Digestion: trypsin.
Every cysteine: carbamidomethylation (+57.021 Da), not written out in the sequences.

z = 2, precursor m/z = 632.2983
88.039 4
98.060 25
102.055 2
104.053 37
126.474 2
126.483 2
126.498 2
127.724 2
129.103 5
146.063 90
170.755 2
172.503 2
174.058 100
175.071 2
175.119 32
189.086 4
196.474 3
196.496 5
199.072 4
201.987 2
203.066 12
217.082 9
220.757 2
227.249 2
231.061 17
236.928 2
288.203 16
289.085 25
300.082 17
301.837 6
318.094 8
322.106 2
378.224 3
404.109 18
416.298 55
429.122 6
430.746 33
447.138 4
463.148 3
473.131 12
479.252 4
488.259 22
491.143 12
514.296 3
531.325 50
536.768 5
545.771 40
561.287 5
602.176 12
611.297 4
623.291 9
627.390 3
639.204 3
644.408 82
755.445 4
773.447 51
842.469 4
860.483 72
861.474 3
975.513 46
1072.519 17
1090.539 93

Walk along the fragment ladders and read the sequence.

The precursor ion (m/z 632.2983, charge 2+) has a neutral mass of 1262.582 Da.

y series, C-terminal residue first, counted from water plus a proton (19.018):
y1 175.119: +156.101 = R
y2 288.203: +113.084 = L/I
y3 416.298: +128.095 = K
y4 531.325: +115.027 = D
y5 644.408: +113.083 = L/I
y6 773.447: +129.039 = E
y7 860.483: +87.036 = S
y8 975.513: +115.030 = D
y9 1090.539: +115.026 = D
What is left from the last y ion to MH+: 173.05 = M with the terminal +42.01

b ladder (N-terminus first), start = proton (1.007):
b1 174.058: +173.051 = M with the terminal +42.01
b2 289.085: +115.027 = D
b3 404.109: +115.024 = D
b4 491.143: +87.034 = S

Calculated mass 1262.581 Da; matched peptide [Acetyl]-MDDSELDKIR. The ladders do not distinguish L from I.

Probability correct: 0.99
Labelled peaks: 88.039 is immonium D | 102.055 is immonium E | 104.053 is immonium M | 146.063 is a1 | 174.058 is b1 | 175.071 is internal DS-28 | 175.119 is y1 | 189.086 is internal SE-28 | 199.072 is internal SE-18 | 203.066 is internal DS | 217.082 is internal SE | 231.061 is internal DD | 288.203 is y2 | 289.085 is b2 | 300.082 is internal DDS-18 | 318.094 is internal DDS | 378.224 is y6-18^2 | 404.109 is b3 | 416.298 is y3 | 430.746 is y7^2 | 447.138 is internal DDSE | 463.148 is a4 | 473.131 is b4-18 | 479.252 is y8-18^2 | 488.259 is y8^2 | 491.143 is b4 | 514.296 is y4-17 | 531.325 is y4 | 536.768 is y9-18^2 | 545.771 is y9^2 | 602.176 is b5-18 | 623.291 is precursor-18^2 | 644.408 is y5 | 755.445 is y6-18 | 773.447 is y6 | 842.469 is y7-18 | 860.483 is y7 | 975.513 is y8 | 1072.519 is y9-18 | 1090.539 is y9